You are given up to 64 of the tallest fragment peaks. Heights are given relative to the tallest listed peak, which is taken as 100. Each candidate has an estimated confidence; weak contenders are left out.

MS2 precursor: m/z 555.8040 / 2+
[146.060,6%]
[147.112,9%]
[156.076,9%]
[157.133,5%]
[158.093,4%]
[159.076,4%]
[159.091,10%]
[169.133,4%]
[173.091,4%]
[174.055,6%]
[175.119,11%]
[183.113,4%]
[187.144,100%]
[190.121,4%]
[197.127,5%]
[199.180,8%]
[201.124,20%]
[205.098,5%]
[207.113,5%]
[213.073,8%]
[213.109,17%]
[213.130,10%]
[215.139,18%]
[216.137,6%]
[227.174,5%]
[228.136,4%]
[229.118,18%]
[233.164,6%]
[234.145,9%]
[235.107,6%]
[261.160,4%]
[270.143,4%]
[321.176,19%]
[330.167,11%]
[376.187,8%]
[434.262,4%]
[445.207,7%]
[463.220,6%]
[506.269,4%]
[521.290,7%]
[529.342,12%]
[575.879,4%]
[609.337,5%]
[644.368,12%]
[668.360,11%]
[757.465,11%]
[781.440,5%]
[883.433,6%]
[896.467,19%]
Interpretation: TIDIFSLSSK (99%)
PTMs: none; Chemical formula: C50H83N11O17; Monoisotopic mass: 1109.5968 Da; Mass error: -3.1 ppm; Share of listed intensity explained: 61%; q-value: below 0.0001; Organism: Homo sapiens; Measured neutral mass: 1109.593 Da; Order taken from the database: T1-I2
Fragment assignments: {"147.112": "y1", "234.145": "y2", "321.176": "y3", "434.262": "y4", "521.290": "y5", "668.360": "y6", "781.440": "y7", "896.467": "y8", "215.139": "b2", "330.167": "b3", "216.137": "y2-H2O", "197.127": "b2-H2O", "187.144": "a2", "183.113": "int(SL-H2O)", "201.124": "int(SL)", "207.113": "int(FS-CO)", "229.118": "int(ID)", "233.164": "int(IF-CO)", "235.107": "int(FS)", "261.160": "int(IF)", "376.187": "int(DIF)", "463.220": "int(DIFS)"}

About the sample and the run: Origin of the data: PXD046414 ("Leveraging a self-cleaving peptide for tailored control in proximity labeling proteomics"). The sample originates from Homo sapiens. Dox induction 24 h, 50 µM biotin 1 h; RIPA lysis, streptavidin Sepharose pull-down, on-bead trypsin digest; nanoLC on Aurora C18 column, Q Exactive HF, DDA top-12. Sample details: material: cells; extract: streptavidin pull-down of biotinylated proteins. Digestion protease: trypsin. Instrument: Q Exactive HF. The peak lists were processed by MaxQuant, which moves fragments of known charge to their 1+ m/z.